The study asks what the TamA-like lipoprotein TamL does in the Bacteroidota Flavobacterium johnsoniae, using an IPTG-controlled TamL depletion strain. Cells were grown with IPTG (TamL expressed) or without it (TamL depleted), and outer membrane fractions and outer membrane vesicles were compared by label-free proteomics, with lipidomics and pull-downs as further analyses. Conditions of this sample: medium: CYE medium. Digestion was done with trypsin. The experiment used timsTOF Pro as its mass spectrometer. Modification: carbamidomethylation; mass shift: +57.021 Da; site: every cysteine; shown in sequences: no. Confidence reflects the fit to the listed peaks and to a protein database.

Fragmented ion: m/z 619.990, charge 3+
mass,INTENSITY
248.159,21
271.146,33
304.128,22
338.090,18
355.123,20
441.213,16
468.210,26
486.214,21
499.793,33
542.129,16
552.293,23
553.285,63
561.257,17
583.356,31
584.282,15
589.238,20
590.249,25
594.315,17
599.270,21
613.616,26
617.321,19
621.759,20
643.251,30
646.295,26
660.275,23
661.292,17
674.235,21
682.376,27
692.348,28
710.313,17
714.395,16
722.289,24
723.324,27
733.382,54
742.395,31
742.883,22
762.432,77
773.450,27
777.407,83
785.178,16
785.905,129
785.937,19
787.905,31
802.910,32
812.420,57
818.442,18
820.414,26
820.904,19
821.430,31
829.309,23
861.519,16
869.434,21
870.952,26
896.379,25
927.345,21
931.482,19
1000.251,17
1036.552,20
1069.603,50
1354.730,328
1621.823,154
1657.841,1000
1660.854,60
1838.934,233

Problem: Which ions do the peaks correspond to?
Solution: 248.159 [y2 +TK], 762.432 [y7], 861.519 [y8 +V], 499.793 [y9^2+ +H], 1069.603 [y10 +A], 1354.730 [y13 +N(deam)GI], 742.395 [y14^2+ +E], 785.905 [y15^2+ +S], 1657.841 [y16 +S], 553.285 [y16^3+], 733.382 [y14-18^2+], 777.407 [y15-17^2+], 820.414 [y16-18^2+], 820.904 [y16-17^2+], 486.214 [b5-18]

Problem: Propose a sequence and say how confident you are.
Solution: SLSSEN(deam)GIAHVLNSSLTK
Match confidence: 95%